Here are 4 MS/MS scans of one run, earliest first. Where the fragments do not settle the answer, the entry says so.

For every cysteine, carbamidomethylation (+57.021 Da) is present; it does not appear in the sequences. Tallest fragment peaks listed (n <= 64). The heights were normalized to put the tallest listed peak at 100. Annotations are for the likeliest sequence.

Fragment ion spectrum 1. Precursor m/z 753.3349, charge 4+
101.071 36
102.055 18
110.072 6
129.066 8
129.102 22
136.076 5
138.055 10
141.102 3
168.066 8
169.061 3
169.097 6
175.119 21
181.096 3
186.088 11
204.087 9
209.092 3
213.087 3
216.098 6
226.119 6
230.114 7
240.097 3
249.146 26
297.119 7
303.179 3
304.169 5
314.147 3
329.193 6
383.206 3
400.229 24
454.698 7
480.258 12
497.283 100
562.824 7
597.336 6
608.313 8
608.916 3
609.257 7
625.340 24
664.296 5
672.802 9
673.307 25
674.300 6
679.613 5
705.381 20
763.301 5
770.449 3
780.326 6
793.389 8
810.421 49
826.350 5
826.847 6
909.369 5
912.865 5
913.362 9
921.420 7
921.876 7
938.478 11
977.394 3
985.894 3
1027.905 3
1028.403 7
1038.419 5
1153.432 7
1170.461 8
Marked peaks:
y1: 175.119
y2: 303.179
y3: 400.229
y4: 497.283
y4^2: 249.146
y5: 625.340
y7: 810.421
y8: 938.478
b2: 226.119
b10: 1170.461
b17^2: 985.894
y3-NH3: 383.206
y4-NH3: 480.258
y5-NH3: 608.313
y7-NH3: 793.389
b2-NH3: 209.092
b5-NH3: 609.257
b7-NH3: 780.326
b8-NH3: 909.369
b8-H2O^2: 454.698
b9-NH3: 1038.419
b10-NH3: 1153.432
b14-H2O^2: 826.350
b14-NH3^2: 826.847
b16-NH3^2: 912.865
b17-NH3^2: 977.394
b18-NH3^2: 1027.905
a1: 101.071
int QG: 186.088
int TQ: 230.114
int QGQ: 314.147
imm. E: 102.055
b16-NH3^2+i: 913.362
b18-NH3^2+i: 1028.403
Leading candidate: QPREDGNEEDKENQGDETQGQQPPQR picked at isotope +1 80%

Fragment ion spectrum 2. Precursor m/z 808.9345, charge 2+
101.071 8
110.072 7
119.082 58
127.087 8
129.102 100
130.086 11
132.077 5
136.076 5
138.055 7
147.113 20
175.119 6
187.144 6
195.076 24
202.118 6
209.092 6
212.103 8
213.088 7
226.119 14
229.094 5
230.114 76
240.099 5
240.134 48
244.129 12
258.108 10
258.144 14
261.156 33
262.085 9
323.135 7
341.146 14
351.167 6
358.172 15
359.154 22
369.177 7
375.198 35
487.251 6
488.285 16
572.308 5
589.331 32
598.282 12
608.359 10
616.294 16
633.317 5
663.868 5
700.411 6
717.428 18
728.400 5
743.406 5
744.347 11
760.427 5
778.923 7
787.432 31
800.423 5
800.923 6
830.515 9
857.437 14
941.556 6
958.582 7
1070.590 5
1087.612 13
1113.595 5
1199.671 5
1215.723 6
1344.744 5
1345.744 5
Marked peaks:
y1: 147.113
y2: 261.156
y3: 375.198
y4: 488.285
y5: 589.331
y6: 717.428
y7: 830.515
y9: 1087.612
b2: 230.114
b3: 359.154
y1-H2O: 129.102
y1-NH3: 130.086
y2-NH3: 244.129
y3-NH3: 358.172
y5-NH3: 572.308
y9-NH3: 1070.590
b2-H2O: 212.103
b2-NH3: 213.088
b3-H2O: 341.146
a2: 202.118
precursor-NH3^2: 800.423
int NN: 229.094
int QE-H2O: 240.099
int QE: 258.108
imm. Q: 101.071
precursor-NH3^2+i: 800.923
Leading candidate: TQEK(carb)EQIKTLNNK 65%; else TQEKEQIK(carb)TLNNK 25%; else (carb)-TQEKEQIKTLNNK 5%
Too few site-determining ions to place the modification firmly.

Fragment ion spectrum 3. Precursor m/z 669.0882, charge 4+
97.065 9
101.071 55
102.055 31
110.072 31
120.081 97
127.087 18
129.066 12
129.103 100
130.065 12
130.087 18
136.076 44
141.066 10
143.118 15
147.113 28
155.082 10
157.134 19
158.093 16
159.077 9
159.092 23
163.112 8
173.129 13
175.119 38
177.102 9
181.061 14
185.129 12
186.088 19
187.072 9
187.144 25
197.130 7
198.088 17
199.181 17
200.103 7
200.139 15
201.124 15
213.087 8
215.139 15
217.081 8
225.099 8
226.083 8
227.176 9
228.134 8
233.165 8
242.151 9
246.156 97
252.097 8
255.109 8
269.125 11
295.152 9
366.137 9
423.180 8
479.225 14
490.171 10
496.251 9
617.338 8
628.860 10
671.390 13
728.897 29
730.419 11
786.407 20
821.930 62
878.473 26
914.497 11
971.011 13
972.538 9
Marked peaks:
y1: 175.119
y2: 246.156
y11^2: 628.860
y13^2: 728.897
y14^2: 786.407
y15^2: 821.930
y16^2: 878.473
y1-NH3: 158.093
imm. Q: 101.071
imm. E: 102.055
Leading candidate: (ac)-QCSSLQTAIADAEQRGELALKDAR 90%
Monoisotopic mass: 2672.3188 Da

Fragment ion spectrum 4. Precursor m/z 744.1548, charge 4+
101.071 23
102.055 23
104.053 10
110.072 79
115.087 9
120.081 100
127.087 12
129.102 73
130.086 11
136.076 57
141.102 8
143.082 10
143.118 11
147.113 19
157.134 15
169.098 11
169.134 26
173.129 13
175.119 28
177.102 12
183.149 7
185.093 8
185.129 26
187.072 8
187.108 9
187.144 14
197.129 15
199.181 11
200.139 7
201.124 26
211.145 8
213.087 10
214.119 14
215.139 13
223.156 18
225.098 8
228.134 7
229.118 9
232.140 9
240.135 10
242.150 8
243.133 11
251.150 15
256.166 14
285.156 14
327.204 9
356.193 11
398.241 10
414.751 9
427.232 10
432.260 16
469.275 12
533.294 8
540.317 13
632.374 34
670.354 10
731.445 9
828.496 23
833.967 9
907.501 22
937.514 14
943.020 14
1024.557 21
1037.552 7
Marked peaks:
y1: 175.119
y4: 432.260
y6: 632.374
y7: 731.445
y8: 828.496
y8^2: 414.751
y17^2: 833.967
y18^2: 907.501
y19^2: 943.020
y20^2: 1024.557
b2: 185.129
b3: 256.166
b4: 327.204
b5: 398.241
b6: 469.275
b7: 540.317
a2: 157.134
int AAA: 214.119
int LAG: 242.150
int AAAA: 285.156
imm. Q: 101.071
imm. E: 102.055
imm. F: 120.081
imm. Y: 136.076
Leading candidate: LAAAAAAAQSVYAFSARPLAGGEPVSLGSLR picked at isotope +1 90%
Monoisotopic mass: 2971.5880 Da

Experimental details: The biological source of the sample is Homo sapiens. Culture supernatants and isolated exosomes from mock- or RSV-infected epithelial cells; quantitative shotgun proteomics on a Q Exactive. The peptides result from digestion with trypsin. These are HCD spectra.